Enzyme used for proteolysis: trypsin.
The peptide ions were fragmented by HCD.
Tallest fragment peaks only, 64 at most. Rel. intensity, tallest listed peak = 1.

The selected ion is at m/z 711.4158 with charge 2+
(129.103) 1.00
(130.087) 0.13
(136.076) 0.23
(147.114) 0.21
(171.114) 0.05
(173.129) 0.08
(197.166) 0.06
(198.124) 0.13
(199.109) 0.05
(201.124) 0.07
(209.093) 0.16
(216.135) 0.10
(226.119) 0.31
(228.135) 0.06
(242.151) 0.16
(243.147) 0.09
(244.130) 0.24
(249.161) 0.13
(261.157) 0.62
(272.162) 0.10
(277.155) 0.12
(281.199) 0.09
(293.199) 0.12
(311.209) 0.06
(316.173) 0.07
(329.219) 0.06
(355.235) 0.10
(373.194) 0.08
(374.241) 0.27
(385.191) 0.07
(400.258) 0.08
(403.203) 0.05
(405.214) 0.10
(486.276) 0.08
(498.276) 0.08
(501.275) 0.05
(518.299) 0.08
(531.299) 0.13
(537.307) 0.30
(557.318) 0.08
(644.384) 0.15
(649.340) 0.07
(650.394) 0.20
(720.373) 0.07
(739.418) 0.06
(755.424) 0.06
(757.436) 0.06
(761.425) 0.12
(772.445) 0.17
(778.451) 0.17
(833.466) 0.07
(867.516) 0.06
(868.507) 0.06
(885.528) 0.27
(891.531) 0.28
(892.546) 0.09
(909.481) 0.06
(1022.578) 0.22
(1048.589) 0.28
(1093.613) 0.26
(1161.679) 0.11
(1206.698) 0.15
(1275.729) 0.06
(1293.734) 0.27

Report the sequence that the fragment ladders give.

The precursor has m/z 711.4158 and charge 2+, which gives a neutral mass of 1420.817 Da.

For the y series, read from the C-terminus and start from water plus a proton (19.018):
y1 147.114: +128.096 = K
y2 261.157: +114.043 = N
y3 374.241: +113.084 = L/I
y4 537.307: +163.066 = Y
y5 650.394: +113.087 = L/I
y6 778.451: +128.057 = Q
y7 891.531: +113.080 = L/I
y8 1022.578: +131.047 = M
y9 1093.613: +71.035 = A
y10 1206.698: +113.085 = L/I
y11 1293.734: +87.036 = S
The last y ion falls 128.09 short of MH+, which corresponds to K

b series, read from the N-terminus, beginning at a proton (1.007):
b2 216.135: +215.128 = a gap (could be K + S, in either order)
b3 329.219: +113.084 = L/I
b4 400.258: +71.039 = A
b5 531.299: +131.041 = M
b6 644.384: +113.085 = L/I
b7 772.445: +128.061 = Q
b8 885.528: +113.083 = L/I
b9 1048.589: +163.061 = Y
b10 1161.679: +113.090 = L/I
b11 1275.729: +114.050 = N
MH+ minus water minus the last b ion: 128.08 = K

For the matched peptide, KSLAMLQLYINK, the calculated mass is 1420.811 Da. The masses do not tell L from I, so that choice is not read from the ladders.

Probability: 99%
Peak identities: y1-H2O at 129.10, y1-NH3 at 130.09, imm. Y at 136.08, y1 at 147.11, int. SL-CO at 173.13, b2-H2O at 198.12, b2-NH3 at 199.11, int. SL at 201.12, b2 at 216.14, int. IN at 228.14, int. LQ at 242.15, y2-H2O at 243.15, y2-NH3 at 244.13, int. LY-CO at 249.16, y2 at 261.16, int. SLA at 272.16, int. LY at 277.16, b3-H2O at 311.21, int. LAM at 316.17, b3 at 329.22, int. LQL at 355.24, int. MLQ at 373.19, y3 at 374.24, b4 at 400.26, int. SLAM at 403.20, int. QLY at 405.21, int. MLQL at 486.28, int. LQLY at 518.30, b5 at 531.30, y4 at 537.31, b6 at 644.38, y5 at 650.39, b7-NH3 at 755.42, y6-NH3 at 761.43, b7 at 772.45, y6 at 778.45, b8-H2O at 867.52, b8-NH3 at 868.51, b8 at 885.53, y7 at 891.53, y8 at 1022.58, b9 at 1048.59, y9 at 1093.61, b10 at 1161.68, y10 at 1206.70, b11 at 1275.73, y11 at 1293.73